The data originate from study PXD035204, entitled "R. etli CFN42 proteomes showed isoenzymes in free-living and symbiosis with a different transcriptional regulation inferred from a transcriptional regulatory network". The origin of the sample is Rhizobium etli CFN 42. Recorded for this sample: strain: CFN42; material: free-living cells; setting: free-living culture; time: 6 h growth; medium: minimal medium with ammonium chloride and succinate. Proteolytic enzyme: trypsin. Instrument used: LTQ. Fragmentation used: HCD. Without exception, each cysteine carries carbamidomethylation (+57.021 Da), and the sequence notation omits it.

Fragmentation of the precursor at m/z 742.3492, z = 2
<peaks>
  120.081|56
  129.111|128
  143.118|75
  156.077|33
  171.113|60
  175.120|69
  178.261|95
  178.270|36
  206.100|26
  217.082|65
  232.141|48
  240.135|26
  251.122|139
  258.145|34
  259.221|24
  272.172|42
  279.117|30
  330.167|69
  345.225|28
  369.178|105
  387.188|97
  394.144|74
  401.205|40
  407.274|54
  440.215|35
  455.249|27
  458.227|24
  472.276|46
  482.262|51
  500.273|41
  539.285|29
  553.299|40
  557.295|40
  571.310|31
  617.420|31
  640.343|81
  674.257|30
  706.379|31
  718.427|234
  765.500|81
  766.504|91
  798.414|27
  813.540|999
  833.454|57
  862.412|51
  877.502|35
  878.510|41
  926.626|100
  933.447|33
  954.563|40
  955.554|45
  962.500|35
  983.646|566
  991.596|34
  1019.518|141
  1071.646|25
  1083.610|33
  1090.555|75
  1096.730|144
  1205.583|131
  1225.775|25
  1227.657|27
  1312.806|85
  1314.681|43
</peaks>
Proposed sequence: MFDAGEDPLYLGR (confident)
Calculated mass: 1482.6813 Da
Mass error: +1.7 ppm
Matched intensity: 22%
Neutral mass: 1482.684 Da
Residues the ladder does not order: M1-F2, P8-Y10
Annotated peaks: 175.120 -> y1 | 232.141 -> y2 | 345.225 -> y3 | 718.427 -> y6 | 833.454 -> y7 | 962.500 -> y8 | 1019.518 -> y9 | 1090.555 -> y10 | 1205.583 -> y11 | 279.117 -> b2 | 394.144 -> b3 | 251.122 -> a2 | 120.081 -> immonium F